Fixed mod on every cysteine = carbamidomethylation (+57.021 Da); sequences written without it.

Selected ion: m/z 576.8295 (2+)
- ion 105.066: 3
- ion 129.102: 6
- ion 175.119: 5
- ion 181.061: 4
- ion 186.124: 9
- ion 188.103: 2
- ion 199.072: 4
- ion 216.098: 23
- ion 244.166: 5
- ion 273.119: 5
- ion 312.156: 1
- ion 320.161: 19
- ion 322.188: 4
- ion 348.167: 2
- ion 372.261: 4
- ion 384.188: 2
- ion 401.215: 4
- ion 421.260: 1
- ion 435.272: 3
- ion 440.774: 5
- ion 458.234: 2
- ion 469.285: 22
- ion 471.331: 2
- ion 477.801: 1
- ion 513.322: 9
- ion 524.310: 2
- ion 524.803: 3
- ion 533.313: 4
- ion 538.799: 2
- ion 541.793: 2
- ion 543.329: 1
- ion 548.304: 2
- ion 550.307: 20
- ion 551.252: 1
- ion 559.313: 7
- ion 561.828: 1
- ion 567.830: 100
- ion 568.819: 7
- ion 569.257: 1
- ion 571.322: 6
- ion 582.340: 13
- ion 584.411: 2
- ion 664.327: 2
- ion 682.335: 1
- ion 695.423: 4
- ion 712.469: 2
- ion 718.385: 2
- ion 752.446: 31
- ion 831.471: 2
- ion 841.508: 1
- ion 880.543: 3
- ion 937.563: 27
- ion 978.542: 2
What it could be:
  SQGKGIFLFR, probability 99%
Precursor mass error: -0.6 ppm | Share of listed intensity explained: 72% | Bond coverage: 9 of 9 | Stretches of unproven order: none
Marked peaks:
  175.119 y1
  186.124 int. GK
  188.103 a2
  199.072 b2-NH3
  216.098 b2
  273.119 b3
  322.188 y2
  384.188 b4-NH3
  401.215 b4
  435.272 y3
  440.774 y7^2
  458.234 b5
  469.285 y8^2
  524.803 y9-NH3^2
  533.313 y9^2
  543.329 a6
  567.830 p-H2O^2
  571.322 b6
  582.340 y4
  695.423 y5
  718.385 b7
  752.446 y6
  831.471 b8
  880.543 y7
  937.563 y8
  978.542 b9

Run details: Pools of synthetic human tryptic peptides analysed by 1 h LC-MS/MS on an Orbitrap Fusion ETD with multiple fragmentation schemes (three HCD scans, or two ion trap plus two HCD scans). Experimental condition: run type: standard. Method used for fragmentation: HCD. No biological sample was used; the peptides were synthesised.